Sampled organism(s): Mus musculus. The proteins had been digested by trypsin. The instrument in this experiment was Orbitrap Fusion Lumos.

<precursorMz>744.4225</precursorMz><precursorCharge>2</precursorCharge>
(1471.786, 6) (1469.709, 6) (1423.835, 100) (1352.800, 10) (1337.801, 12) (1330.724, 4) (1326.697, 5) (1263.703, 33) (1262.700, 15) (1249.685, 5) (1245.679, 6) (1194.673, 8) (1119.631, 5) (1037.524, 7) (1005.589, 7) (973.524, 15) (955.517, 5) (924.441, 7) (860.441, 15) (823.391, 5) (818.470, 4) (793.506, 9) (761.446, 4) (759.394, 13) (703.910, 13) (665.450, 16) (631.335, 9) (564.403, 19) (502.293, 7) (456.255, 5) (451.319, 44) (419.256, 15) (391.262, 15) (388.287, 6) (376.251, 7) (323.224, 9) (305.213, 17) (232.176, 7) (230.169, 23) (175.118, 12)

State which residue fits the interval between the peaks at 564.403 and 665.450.
A difference of 101.047 is observed; it matches threonine (T), residue mass 101.048.

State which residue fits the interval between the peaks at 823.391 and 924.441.
It works out to 101.050, which fits threonine (T) (residue mass 101.048).

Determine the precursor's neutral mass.
From (m/z − 1.00728) × 2 we get 1486.830 Da.

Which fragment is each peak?
451.319,y1
564.403,y2
665.450,y3
793.506,y4
419.256,b1
823.391,b4
924.441,b5
1037.524,b6
1005.589,y6-CH4SO
502.293,b2-CH4SO
631.335,b3-CH4SO
759.394,b4-CH4SO
860.441,b5-CH4SO
973.524,b6-CH4SO
391.262,a1
305.213,tag ion

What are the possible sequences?
(tmtpro)-NM(ox)EQTIK(tmtpro) (confidence 99%)

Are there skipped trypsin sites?
The peptide contains none.

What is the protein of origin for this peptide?
Myosin-6 (Myh6, Q02566), residues 1787 to 1793; number of other genes with the same peptide: 2.

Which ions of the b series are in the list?
b1, b4, b5 and b6.